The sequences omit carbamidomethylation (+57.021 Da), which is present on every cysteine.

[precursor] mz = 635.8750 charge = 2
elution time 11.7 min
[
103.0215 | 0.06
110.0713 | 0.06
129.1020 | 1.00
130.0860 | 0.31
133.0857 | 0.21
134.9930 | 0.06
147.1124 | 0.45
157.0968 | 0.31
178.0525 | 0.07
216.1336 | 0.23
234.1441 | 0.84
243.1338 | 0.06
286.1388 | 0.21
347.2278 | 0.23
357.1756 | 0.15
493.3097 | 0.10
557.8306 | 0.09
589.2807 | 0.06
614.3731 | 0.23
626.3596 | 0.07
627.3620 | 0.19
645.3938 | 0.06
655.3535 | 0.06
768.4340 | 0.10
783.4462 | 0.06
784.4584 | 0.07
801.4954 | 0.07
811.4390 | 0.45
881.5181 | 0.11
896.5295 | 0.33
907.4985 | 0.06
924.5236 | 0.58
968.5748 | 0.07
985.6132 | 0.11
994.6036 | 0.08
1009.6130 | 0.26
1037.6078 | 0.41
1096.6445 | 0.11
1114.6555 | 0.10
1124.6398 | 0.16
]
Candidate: (carb)-IEAIRGQILSK
Conf.: confident
Modified residues: carbamylation on the N-terminus
Formula: C55H99N17O17
Theoretical neutral mass: 1269.7405 Da
Precursor error: -4.0 ppm
Observed mass: 1269.735 Da
Stretches of unproven order: G6-Q7
Matched peaks: [(129.1020, "a1"), (130.0860, "y1-NH3"), (147.1124, "y1"), (157.0968, "b1"), (216.1336, "y2-H2O"), (234.1441, "y2"), (286.1388, "b2"), (347.2278, "y3"), (357.1756, "b3"), (493.3097, "y9^2"), (557.8306, "y10^2"), (626.3596, "b5"), (627.3620, "prec-NH3^2"), (645.3938, "y6"), (783.4462, "a7"), (784.4584, "y7-NH3"), (801.4954, "y7"), (811.4390, "b7"), (896.5295, "a8"), (907.4985, "b8-NH3"), (924.5236, "b8"), (985.6132, "y9"), (1009.6130, "a9"), (1037.6078, "b9"), (1096.6445, "y10-H2O"), (1114.6555, "y10"), (1124.6398, "b10")]

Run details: The sample originates from Homo sapiens. Conditions of this sample: material: recombinant latency-associated peptide of TGF-beta1. Digestion protease: trypsin. Fragmentation was carried out by HCD.